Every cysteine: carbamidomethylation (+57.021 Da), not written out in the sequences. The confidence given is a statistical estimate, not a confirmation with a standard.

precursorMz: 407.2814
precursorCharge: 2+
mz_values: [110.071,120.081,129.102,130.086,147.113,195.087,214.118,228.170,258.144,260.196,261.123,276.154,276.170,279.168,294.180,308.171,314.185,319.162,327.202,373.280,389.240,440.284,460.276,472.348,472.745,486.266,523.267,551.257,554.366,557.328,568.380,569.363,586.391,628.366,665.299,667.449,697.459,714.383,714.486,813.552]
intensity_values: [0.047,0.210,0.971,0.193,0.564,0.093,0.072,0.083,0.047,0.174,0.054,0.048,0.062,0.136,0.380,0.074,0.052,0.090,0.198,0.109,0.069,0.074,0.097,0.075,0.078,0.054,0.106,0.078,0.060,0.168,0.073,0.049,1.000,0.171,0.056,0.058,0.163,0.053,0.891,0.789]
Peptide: VKNVLLK
Conf.: firm, 99%
Other candidates: n/a
Molecular formula: C38H72N10O9 | Calculated monoisotopic mass: 812.5484 Da | Mass error: -0.2 ppm | Explained intensity: 71% | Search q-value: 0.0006
Annotated peaks: 147.113: y1 | 260.196: y2 | 373.280: y3 | 472.348: y4 | 586.391: y5 | 714.486: y6 | 228.170: b2 | 554.366: b5 | 667.449: b6 | 129.102: y1-H2O | 130.086: y1-NH3 | 569.363: y5-NH3 | 697.459: y6-NH3 | 813.552: precursor | 214.118: internal NV | 327.202: internal NVL | 440.284: internal NVLL

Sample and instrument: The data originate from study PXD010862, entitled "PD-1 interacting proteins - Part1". Source organism: Mus musculus. Peptides were generated by digestion with trypsin. The mass spectrometer was Orbitrap Fusion Lumos. Fragment peaks have been charge-reduced to 1+ wherever their charge could be determined.